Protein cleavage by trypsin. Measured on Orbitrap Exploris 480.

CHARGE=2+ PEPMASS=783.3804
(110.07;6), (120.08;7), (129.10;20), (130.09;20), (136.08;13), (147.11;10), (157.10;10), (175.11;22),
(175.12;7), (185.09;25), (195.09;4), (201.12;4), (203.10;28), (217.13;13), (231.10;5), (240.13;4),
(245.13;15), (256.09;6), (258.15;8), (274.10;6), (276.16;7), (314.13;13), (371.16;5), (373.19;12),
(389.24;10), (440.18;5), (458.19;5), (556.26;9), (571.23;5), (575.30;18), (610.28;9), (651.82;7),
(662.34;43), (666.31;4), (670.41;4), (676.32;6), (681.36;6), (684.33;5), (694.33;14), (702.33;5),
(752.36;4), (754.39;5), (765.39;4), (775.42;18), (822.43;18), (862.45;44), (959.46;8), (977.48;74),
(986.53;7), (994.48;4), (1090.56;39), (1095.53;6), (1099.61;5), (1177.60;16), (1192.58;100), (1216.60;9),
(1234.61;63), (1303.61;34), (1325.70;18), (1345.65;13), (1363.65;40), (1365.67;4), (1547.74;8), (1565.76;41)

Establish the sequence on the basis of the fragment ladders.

The precursor appears at m/z 783.3804 with charge 2+; its neutral mass is 1564.746 Da.

y series, C-terminal end first, starting from the mass of water plus a proton (19.018):
y1 147.11: +128.09 = K
y2 276.16: +129.05 = E
y3 389.24: +113.08 = L/I
y? 575.30: +186.06 = possibly W, or A + D, or E + G (order not shown)
y? 662.34: +87.04 = S
y? 775.42: +113.08 = L/I
y? 862.45: +87.03 = S
y? 977.48: +115.03 = D
y? 1090.56: +113.08 = L/I
y? 1177.60: +87.04 = S
y? 1234.61: +57.01 = G
y? 1363.65: +129.04 = E
From the last y ion to the intact peptide (MH+): 202.10 = a gap consistent with T + T

That gives <gap 202.10>EGSLDSLS<gap 186.06>LEK; these steps do not settle the rest. Each L may be isoleucine.

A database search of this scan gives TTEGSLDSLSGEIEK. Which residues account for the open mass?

Gap 202.10 -> TT (202.095)
Gap 186.06 -> GE (186.064)
Peptide mass: 1564.747 Da (calculated).

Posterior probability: 99%
Ion assignments:
- y1-H2O+, 129.10
- y1-NH3+, 130.09
- y1+, 147.11
- a2+, 175.11
- b2-H2O+, 185.09
- SL internal, 201.12
- b2+, 203.10
- TE internal, 231.10
- EGS-H2O internal, 256.09
- y2-H2O+, 258.15
- EGS internal, 274.10
- y2+, 276.16
- b3-H2O+, 314.13
- b4-H2O+, 371.16
- y3+, 389.24
- b5-H2O+, 458.19
- y5+, 575.30
- y6+, 662.34
- y7+, 775.42
- y8+, 862.45
- y9-H2O+, 959.46
- y9+, 977.48
- y10+, 1090.56
- y11+, 1177.60
- y12-H2O+, 1216.60
- y12+, 1234.61
- y13-H2O+, 1345.65
- y13+, 1363.65
- precursor+, 1565.76